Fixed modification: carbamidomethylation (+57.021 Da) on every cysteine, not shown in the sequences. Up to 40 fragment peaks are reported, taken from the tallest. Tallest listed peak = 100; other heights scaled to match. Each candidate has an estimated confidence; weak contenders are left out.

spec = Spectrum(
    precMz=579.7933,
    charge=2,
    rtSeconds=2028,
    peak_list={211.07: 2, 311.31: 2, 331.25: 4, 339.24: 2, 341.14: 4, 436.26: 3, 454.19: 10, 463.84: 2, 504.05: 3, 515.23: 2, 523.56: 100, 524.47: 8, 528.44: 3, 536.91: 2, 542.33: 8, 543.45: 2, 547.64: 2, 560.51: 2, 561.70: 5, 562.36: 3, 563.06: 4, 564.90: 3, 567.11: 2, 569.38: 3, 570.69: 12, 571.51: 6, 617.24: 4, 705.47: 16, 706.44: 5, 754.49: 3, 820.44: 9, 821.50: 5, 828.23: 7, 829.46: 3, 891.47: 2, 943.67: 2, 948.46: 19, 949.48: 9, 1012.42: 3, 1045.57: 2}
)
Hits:
1) LPGADYPNPSK (0.99)
Modified residues: none
Intensity explained: 79%
Backbone bonds with an ion: 8 of 10
Protein match: ATP-dependent 6-phosphofructokinase (pfk, O15648)
Protein positions: 34-44
What each peak is: 331.25 [y3]; 542.33 [y5]; 705.47 [y6]; 820.44 [y7]; 891.47 [y8]; 948.46 [y9]; 1045.57 [y10]; 523.56 [y10++]; 211.07 [b2]; 339.24 [b4]; 454.19 [b5]; 617.24 [b6]; 828.23 [b8]; 1012.42 [b10]; 436.26 [b5-H2O]; 311.31 [a4]; 570.69 [prec-H2O++]; 543.45 [y5 isotope]; 706.44 [y6 isotope]; 821.50 [y7 isotope]; 949.48 [y9 isotope]

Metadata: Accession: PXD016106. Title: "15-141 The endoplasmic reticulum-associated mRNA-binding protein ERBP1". The sample is from Trypanosoma brucei. Sample details: material: bloodstream-form cells, affinity-purified protein complexes; extract: tandem affinity purification eluate. Proteolysis was carried out with trypsin. Note that the data were acquired on LTQ Orbitrap with CID fragmentation. Expect fragment mass errors of up to 0.5 m/z.